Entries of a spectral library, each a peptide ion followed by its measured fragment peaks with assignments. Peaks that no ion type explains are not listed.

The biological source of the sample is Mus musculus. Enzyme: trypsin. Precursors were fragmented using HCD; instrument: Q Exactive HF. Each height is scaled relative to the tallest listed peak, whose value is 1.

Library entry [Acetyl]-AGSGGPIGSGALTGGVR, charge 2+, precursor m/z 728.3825
(874.4741,1.000) [y10],
(175.1196,0.357) [y1],
(1084.6171,0.254) [y12],
(817.4530,0.244) [y9],
(730.4234,0.236) [y8],
(372.1504,0.219) [b5],
(297.1194,0.156) [b4-H2O],
(542.8113,0.113) [y12 2+],
(315.1299,0.109) [b4],
(489.2783,0.109) [y5],
(987.5726,0.096) [y11],
(388.2339,0.089) [y4],
(212.1046,0.085) [GGP internal],
(602.3687,0.083) [y6]
How sure: 99%

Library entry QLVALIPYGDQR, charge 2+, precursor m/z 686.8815
(735.3424,1.000) [y6],
(136.0758,0.558) [imm Y],
(303.1761,0.476) [y2],
(1032.5485,0.343) [y9],
(175.1195,0.322) [y1],
(848.4290,0.309) [y7],
(395.2289,0.288) [b4-NH3],
(214.1550,0.285) [a2],
(1131.6227,0.282) [y10],
(242.1495,0.277) [b2],
(324.1907,0.230) [b3-NH3],
(341.2192,0.191) [b3],
(961.5133,0.175) [y8],
(224.1387,0.151) [b2-H2O],
(323.2083,0.107) [b3-H2O]
How sure: 99%